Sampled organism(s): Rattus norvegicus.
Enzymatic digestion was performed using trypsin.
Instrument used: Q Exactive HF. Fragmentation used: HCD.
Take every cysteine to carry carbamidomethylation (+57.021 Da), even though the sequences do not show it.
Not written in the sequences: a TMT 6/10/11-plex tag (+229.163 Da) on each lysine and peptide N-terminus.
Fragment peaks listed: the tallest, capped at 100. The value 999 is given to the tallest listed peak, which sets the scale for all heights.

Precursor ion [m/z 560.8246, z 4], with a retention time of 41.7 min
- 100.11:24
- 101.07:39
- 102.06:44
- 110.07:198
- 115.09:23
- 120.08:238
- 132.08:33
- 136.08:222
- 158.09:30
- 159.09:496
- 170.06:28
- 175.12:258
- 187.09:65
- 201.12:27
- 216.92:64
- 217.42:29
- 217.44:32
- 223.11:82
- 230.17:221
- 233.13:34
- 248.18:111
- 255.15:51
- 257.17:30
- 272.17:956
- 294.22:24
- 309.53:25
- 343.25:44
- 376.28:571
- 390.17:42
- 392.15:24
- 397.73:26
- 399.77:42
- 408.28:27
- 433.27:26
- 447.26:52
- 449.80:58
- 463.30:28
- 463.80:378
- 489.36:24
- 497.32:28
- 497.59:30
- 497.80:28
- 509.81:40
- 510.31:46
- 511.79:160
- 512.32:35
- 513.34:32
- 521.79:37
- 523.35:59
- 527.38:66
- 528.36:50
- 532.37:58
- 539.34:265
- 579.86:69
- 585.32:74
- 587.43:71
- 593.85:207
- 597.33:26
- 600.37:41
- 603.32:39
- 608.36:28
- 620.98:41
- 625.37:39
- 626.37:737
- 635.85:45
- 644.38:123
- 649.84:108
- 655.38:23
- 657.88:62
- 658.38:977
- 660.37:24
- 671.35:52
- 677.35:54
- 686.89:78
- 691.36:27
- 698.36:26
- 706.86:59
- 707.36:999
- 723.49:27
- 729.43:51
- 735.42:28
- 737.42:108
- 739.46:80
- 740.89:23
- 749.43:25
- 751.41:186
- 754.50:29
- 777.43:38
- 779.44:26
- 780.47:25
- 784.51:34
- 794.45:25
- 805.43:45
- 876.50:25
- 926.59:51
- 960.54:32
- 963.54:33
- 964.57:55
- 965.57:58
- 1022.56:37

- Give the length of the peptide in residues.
  12 residues.

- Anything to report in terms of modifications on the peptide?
  No, nothing to report.

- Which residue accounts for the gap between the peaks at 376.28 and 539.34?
  The observed gap, 163.06, agrees with the residue mass of tyrosine (Y), 163.06.

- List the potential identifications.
  KPNQPYEWISYK (firm)

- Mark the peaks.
  376.28 y1
539.34 y2
626.37 y3
739.46 y4
587.43 b1
294.22 b1^2
399.77 b3^2
926.59 b4
463.80 b4^2
512.32 b5^2
593.85 b6^2
658.38 b7^2
751.41 b8^2
608.36 y3-18
201.12 internal IS
390.17 internal PYE
101.07 immonium Q
102.06 immonium E
136.08 immonium Y
159.09 immonium W
230.17 intact tag